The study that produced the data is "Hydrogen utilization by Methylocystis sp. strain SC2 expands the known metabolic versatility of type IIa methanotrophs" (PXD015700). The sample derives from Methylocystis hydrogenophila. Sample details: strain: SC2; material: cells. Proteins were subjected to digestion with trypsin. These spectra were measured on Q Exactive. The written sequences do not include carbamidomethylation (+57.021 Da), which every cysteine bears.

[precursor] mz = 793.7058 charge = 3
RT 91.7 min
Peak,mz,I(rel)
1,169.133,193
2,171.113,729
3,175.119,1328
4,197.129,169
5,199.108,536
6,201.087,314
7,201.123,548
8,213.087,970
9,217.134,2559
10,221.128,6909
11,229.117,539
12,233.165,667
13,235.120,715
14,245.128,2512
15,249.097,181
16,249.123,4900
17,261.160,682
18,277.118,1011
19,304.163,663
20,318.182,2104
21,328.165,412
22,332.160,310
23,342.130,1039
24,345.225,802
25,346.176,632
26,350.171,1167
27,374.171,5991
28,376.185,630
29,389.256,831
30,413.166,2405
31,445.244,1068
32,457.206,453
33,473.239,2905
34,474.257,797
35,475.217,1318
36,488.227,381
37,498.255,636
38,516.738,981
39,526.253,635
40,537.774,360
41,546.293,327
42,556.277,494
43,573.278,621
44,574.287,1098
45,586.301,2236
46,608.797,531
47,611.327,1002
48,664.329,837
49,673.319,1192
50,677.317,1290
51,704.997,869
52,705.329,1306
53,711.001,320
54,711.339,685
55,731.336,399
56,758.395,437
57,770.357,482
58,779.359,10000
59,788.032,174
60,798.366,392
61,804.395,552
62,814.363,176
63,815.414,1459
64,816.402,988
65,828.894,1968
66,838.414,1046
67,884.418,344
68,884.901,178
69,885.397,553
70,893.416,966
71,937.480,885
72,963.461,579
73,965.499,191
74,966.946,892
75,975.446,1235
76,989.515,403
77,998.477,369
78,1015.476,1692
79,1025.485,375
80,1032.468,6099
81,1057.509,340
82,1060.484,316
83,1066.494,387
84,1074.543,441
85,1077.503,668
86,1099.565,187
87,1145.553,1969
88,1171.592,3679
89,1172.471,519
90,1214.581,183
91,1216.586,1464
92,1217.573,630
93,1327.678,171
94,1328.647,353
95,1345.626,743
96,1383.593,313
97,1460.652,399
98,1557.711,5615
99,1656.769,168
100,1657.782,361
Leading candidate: TFTPFEVPDEAIGCGFHEAVR
Confidence: 99%
Modified residues: only the fixed ones
Elemental formula: C107H155N27O33S
Explained intensity: 74%
Cleavages seen: 17 of 20
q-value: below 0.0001
Neutral mass: 2378.096 Da
Peaks accounted for: 779.359 y14(2+), 221.128 a2, 1032.468 y9, 374.171 int. PFE, 1557.711 y14, 249.123 b2, 473.239 int. PFEV, 217.134 int. PF-CO, 245.128 int. PF, 413.166 int. PDEA, 1145.553 y10, 828.894 y15(2+), 1015.476 y18(2+), 1216.586 y11, 815.414 y7, 175.119 y1, 475.217 int. TPFE, 705.329 b6-H2O, 677.317 y18(3+), 975.446 y8, 673.319 y12(2+), 350.171 b3, 342.130 int. PDE, 277.118 int. FE, 611.327 y5, 516.738 y9(2+), 213.087 int. PD, 893.416 y16(2+), 966.946 y17(2+), 345.225 y3, 1345.626 y12, 171.113 int. IG, 711.339 y19(3+) 13C, 526.253 int. PDEAI, 346.176 int. FTP, 376.185 int. FEV, 573.278 y10(2+), 804.395 b7-H2O, 201.123 int. EV-CO, 229.117 int. EV, 199.108 int. TP, 608.797 y11(2+), 770.357 y14-H2O(2+), 758.395 y6, 328.165 int. FTP-H2O, 1460.652 y13, 488.227 y8(2+), 711.001 y19(3+), 201.087 int. EA, 332.160 b3-H2O, 169.133 int. VP-CO, 884.901 y16-NH3(2+), 788.032 precursor-NH3(3+), 197.129 int. VP, 1656.769 y15